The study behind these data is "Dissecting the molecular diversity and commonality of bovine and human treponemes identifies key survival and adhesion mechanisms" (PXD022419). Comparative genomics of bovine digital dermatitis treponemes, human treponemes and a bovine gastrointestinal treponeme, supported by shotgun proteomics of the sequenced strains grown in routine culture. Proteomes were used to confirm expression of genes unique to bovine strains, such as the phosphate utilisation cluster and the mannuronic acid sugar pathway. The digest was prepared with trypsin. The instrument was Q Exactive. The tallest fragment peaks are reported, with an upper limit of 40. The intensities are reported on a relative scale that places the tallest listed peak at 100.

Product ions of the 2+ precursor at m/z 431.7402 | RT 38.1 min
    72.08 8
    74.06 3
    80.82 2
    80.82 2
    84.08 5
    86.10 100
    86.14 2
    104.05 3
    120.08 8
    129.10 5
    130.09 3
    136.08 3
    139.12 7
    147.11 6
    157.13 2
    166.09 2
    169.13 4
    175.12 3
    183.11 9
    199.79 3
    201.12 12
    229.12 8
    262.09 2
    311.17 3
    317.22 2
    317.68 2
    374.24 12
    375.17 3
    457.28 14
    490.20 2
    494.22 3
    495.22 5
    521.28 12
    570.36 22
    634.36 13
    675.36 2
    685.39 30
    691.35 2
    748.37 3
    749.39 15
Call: LDIM[+15.9949]GGLK [99%]
Elemental formula: C37H67N9O12S
Calculated monoisotopic mass: 861.4630 Da
Precursor error: +3.3 ppm
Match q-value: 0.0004
Protein: Cytoplasmic filament protein A (cfpA, Q9RR47)
Order taken from the database: G6-L7
Fragment ions: 147.11 (y1); 317.22 (y3); 374.24 (y4); 521.28 (y5); 634.36 (y6); 317.68 (y6^2+); 749.39 (y7); 229.12 (b2); 129.10 (y1-18); 130.09 (y1-17); 457.28 (y5-64); 570.36 (y6-64); 685.39 (y7-64); 201.12 (a2); 262.09 (internal M[+15.9949]GG); 375.17 (internal IM[+15.9949]GG); 84.08 (immonium K-17); 86.10 (immonium L/I); 104.05 (immonium M)